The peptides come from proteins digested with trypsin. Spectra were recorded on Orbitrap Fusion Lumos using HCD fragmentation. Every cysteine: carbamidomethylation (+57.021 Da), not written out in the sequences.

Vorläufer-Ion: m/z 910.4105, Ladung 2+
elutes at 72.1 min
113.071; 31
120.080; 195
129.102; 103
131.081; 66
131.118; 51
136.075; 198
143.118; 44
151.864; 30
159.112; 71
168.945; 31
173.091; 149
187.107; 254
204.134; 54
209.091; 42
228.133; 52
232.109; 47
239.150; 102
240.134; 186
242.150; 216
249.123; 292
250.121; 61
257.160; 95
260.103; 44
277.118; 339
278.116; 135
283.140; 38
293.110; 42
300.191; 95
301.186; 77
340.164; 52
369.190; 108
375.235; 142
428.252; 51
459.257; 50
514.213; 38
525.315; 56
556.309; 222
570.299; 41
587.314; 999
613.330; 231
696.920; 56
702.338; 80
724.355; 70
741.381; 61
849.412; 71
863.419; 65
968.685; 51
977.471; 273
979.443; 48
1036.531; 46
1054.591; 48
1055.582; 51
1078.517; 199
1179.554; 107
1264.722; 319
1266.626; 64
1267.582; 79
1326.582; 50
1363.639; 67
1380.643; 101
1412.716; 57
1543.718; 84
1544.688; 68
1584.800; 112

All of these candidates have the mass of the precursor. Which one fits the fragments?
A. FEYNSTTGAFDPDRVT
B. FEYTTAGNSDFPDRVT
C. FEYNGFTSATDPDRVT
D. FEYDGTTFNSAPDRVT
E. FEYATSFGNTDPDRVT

The answer is A. Matched b and y ions: 10 for A, 6 for B, 6 for C, 5 for D and 6 for E.

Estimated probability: 99%
Matched peaks: 587.314 -> y5; 277.118 -> b2; 249.123 -> a2; 977.471 -> y9; 1078.517 -> y10; 136.075 -> immonium Y; 120.080 -> immonium F; 375.235 -> y3; 278.116 -> int. YN; 369.190 -> int. PDR; 1179.554 -> y11; 1380.643 -> y13; 1543.718 -> y14; 702.338 -> y6; 849.412 -> y7; 250.121 -> int. YN-CO